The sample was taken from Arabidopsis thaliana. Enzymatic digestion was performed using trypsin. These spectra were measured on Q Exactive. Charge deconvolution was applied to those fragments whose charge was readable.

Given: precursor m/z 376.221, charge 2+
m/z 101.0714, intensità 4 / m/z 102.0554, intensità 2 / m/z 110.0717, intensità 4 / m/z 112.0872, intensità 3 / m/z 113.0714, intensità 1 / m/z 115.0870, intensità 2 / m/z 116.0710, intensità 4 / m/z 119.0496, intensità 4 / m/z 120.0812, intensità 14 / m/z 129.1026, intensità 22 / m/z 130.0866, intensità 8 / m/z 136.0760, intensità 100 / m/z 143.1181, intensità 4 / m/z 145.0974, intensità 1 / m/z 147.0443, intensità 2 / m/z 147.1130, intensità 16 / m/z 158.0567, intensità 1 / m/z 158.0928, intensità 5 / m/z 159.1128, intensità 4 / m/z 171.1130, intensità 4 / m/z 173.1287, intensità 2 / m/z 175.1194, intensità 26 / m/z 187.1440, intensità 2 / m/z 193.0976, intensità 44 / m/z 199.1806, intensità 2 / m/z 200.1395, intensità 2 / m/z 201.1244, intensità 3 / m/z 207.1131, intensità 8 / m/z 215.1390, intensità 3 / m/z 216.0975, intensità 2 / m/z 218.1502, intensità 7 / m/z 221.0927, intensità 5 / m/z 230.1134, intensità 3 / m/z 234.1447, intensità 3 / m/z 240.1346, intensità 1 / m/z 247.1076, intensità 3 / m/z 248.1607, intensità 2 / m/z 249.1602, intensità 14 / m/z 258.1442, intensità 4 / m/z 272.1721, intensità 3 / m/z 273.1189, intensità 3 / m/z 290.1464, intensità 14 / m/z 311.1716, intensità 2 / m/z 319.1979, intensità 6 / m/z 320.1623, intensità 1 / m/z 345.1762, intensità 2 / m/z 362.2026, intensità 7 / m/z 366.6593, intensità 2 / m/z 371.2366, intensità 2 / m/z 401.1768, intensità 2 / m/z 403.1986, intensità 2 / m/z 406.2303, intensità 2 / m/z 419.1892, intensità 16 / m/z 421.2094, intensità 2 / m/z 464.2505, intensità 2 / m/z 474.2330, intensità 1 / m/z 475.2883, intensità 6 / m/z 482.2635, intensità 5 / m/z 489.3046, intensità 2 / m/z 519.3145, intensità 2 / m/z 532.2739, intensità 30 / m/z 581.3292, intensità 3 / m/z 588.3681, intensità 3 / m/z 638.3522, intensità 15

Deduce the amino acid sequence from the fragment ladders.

The precursor at m/z 376.221, charge 2+, has a neutral mass of 750.427 Da.

Take water plus a proton (19.018) as the start and read the y series from the C-terminus:
y1 147.1130: +128.0952 = K
y2 218.1502: +71.0372 = A
y3 319.1979: +101.0477 = T
y4 482.2635: +163.0656 = Y
y5 581.3292: +99.0657 = V
y6 638.3522: +57.0230 = G
Last y ion to MH+: 113.08 = L/I

LGVYTAK, calculated mass 750.428 Da, is the peptide that was matched. Telling L from I takes more than these masses.

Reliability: 95%
Explained peaks: 136.0760 imm(Y), 129.1026 y(1)-H2O, 147.1130 y(1), 638.3522 y(6), 130.0866 y(1)-NH3, 218.1502 y(2), 319.1979 y(3), 482.2635 y(4), 171.1130 b(2), 143.1181 a(2), 201.1244 y(2)-NH3, 581.3292 y(5), 200.1395 y(2)-H2O, 421.2094 GVYT internal, 464.2505 y(4)-H2O, 320.1623 GVY internal